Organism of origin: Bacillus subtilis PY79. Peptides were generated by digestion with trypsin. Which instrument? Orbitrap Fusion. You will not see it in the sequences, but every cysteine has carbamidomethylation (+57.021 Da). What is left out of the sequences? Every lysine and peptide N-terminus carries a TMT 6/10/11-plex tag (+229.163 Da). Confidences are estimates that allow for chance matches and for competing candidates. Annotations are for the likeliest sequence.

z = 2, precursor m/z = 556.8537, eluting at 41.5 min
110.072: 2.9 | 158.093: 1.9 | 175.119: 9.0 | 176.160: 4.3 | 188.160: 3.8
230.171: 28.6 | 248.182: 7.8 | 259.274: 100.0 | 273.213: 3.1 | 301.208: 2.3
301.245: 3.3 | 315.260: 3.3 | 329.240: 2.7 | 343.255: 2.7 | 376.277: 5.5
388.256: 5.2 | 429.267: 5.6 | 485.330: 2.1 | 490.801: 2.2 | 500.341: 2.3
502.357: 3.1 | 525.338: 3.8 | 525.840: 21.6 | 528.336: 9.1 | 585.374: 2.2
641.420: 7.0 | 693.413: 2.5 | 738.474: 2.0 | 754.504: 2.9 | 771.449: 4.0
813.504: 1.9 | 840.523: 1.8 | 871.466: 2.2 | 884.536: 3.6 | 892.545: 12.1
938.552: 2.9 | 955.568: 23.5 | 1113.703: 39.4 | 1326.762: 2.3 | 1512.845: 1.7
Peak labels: 175.119: y(1); 585.374: y(5); 301.208: b(1); 429.267: b(2); 528.336: b(3); 738.474: b(5); 158.093: y(1)-NH3; 273.213: a(1); 500.341: a(3); 230.171: intact tag
Best candidate: AQVPITVR - 90%
Formula: C47[13C]4H90N13[15N]O13; Calculated mass: 1111.6916 Da; Precursor mass error: +1.1 ppm; Bonds covered: 5 of 7; From protein: Acetoin:2,6-dichlorophenolindophenol oxidoreductase subunit beta (acoB, O34591); Position in protein: 122-129; Precursor neutral mass: 1111.693 Da